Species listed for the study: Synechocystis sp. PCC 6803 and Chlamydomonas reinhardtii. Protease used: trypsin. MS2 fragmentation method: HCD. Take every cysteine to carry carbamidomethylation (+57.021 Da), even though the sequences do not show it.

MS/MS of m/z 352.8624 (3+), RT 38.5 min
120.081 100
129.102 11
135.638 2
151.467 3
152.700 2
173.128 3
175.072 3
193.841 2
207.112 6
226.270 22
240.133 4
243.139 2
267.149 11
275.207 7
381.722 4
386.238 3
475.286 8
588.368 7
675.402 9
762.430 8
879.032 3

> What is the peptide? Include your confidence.
1. FFSSLAEKK (confidence 99%)

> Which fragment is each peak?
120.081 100 imm. F
129.102 11 y1-H2O
135.638 2 ?
151.467 3 ?
152.700 2 ?
173.128 3 ?
175.072 3 int. SS
193.841 2 ?
207.112 6 ?
226.270 22 ?
240.133 4 ?
243.139 2 ?
267.149 11 a2
275.207 7 y2
381.722 4 y7^2
386.238 3 y3-H2O
475.286 8 y4
588.368 7 y5
675.402 9 y6
762.430 8 y7
879.032 3 ?

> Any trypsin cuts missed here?
Missed after K8; count 1.

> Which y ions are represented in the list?
y2, y4, y5, y6 and y7.